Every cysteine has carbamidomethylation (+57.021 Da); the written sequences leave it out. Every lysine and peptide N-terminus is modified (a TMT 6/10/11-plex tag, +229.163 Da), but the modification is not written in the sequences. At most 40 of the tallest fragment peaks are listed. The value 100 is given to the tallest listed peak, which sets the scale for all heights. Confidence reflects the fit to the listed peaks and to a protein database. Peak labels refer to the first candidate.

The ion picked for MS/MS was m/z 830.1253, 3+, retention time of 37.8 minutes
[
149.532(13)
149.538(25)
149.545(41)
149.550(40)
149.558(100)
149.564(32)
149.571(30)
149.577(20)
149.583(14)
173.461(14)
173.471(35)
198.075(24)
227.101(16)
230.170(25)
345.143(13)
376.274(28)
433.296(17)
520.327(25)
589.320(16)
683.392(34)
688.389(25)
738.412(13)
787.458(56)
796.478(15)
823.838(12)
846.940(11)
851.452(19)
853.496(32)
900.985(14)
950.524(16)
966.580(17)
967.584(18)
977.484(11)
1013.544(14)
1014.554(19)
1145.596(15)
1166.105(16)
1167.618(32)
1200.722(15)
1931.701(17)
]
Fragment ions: none
Assignment: no peptide assigned
Neutral mass: 2487.354 Da

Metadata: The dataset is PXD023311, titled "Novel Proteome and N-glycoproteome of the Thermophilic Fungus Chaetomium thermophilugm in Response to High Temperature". Origin (species): Thermochaetoides thermophila. Recorded for this sample: strain: CGMCC 3.17990; material: mycelium; medium: CCM medium; time: 3 days growth; temperature: 30, 50 and 55 °C mixed in one TMT set; fraction: 3. Digested with trypsin. Note that the data were acquired on Q Exactive Plus with HCD fragmentation.